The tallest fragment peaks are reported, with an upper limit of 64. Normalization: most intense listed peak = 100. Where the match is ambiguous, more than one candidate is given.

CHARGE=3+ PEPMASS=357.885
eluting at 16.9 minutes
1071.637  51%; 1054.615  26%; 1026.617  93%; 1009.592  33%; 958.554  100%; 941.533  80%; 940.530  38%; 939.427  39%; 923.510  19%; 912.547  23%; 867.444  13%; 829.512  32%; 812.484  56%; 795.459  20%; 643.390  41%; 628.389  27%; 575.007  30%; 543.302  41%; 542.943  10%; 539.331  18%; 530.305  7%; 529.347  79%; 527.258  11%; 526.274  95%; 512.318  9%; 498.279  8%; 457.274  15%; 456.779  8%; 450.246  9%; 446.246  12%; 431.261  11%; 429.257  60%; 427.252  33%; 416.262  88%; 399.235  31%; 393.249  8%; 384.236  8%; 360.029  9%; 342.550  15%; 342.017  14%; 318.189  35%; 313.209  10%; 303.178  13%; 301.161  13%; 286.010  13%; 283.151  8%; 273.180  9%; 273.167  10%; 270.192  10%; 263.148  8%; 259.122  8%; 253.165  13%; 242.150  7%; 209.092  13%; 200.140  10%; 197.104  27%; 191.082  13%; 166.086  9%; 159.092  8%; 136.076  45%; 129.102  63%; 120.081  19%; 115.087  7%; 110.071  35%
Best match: GRSKNIRQL (secure, 99%)
Modified residues: none | Molecular formula: C44H82N18O13 | Theoretical neutral mass: 1070.6309 Da | From protein: Neurexin-3 (NRXN3, Q9Y4C0) | Protein's organism: Homo sapiens | Neutral mass: 1070.633 Da | Residues the ladder does not order: G1-S3, Q8-L9
Annotated peaks: {"197.104": "b2-NH3", "242.150": "y2-H2O", "263.148": "b5-H2O^2+", "273.167": "a3", "283.151": "b3-H2O", "301.161": "b3", "384.236": "int(NIR)", "399.235": "y3-NH3", "416.262": "y3", "429.257": "b4", "512.318": "y4-NH3", "526.274": "b5-NH3", "529.347": "y4", "543.302": "b5", "643.390": "y5", "795.459": "b7-NH3", "812.484": "b7", "923.510": "b8-NH3", "1071.637": "prec"}

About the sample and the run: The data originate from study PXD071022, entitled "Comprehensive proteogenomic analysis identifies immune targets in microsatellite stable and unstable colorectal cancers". Organism(s): Homo sapiens. Frozen tumour tissue was homogenised and lysed in CHAPS. MHC I complexes were immunoprecipitated with W6/32, eluted with acid and peptides desalted on C18 stage tips. Runs used a nanoLC Aurora 25 cm C18 column with a 106 min gradient on an Orbitrap Ascend in DDA mode. Sample details: material: primary tumor tissue (colon); clinical group: colorectal adenocarcinoma; extract: HLA class I peptides (W6/32 immunoprecipitation). Enzyme: none (no digestion step). Acquired on Orbitrap Ascend.